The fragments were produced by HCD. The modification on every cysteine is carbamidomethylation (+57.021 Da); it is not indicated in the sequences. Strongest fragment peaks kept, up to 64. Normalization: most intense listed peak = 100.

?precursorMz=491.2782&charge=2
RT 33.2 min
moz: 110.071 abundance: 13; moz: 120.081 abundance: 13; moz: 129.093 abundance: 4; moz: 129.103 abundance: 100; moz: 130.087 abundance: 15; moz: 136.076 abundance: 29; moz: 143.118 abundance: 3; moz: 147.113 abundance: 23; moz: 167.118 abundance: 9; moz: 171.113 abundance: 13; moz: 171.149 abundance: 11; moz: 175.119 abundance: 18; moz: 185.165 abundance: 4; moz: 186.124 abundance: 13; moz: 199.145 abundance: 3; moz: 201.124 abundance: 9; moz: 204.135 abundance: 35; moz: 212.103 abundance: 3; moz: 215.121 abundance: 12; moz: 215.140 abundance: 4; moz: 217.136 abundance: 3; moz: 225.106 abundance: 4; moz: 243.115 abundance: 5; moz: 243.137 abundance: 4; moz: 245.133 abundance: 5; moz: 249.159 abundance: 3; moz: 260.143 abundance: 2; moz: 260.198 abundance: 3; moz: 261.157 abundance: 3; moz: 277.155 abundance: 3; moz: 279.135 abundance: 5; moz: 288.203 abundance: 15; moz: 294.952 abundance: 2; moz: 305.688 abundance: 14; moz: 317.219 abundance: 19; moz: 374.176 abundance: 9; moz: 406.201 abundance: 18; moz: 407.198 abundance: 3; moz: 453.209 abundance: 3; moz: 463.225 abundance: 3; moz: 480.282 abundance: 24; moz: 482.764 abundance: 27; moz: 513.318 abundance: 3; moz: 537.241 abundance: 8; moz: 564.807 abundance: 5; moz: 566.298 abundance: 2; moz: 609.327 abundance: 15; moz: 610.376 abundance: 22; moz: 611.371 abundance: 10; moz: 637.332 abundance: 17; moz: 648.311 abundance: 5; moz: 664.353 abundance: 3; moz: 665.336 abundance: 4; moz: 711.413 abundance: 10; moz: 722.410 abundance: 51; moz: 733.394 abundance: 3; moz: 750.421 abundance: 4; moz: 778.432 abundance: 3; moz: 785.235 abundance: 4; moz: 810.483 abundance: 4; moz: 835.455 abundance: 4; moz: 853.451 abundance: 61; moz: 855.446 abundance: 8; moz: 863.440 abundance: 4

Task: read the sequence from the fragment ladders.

The precursor appears at m/z 491.2782 with charge 2+; its neutral mass is 980.542 Da.

y series, reading in from the C-terminus, initial value water plus a proton (19.018):
y1 147.113: +128.095 = K
y2 204.135: +57.022 = G
y3 317.219: +113.084 = L/I
y4 480.282: +163.063 = Y
y5 609.327: +129.045 = E
y6 722.410: +113.083 = L/I
y7 853.451: +131.041 = M
MH+ - last y ion: 128.10 = K

b series from the N-terminal end, starting value H+ (1.007):
b2 260.143: +259.136 = a mass that would fit K + M
b? 665.336: +405.193 = an unassigned stretch
Between the last b ion and the whole peptide (MH+ - H2O): 298.20 = an unassigned stretch

This spectrum was matched to KMLEYLGK, which has a computed mass of 980.536 Da. Caveat: nothing in these steps tells L from I.

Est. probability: 99%
Ions assigned: 129.103 is y1-H2O, 130.087 is y1-NH3, 136.076 is imm. Y, 143.118 is LG-CO internal, 147.113 is y1, 171.113 is LG internal, 186.124 is y2-H2O, 204.135 is y2, 215.140 is LE-CO internal, 217.136 is ML-CO internal, 243.115 is b2-NH3, 243.137 is LE internal, 245.133 is ML internal, 249.159 is YL-CO internal, 260.143 is b2, 277.155 is YL internal, 317.219 is y3, 374.176 is MLE internal, 406.201 is LEY internal, 480.282 is y4, 482.764 is precursor-NH3^2+, 537.241 is MLEY internal, 609.327 is y5, 648.311 is b5-NH3, 665.336 is b5, 722.410 is y6, 853.451 is y7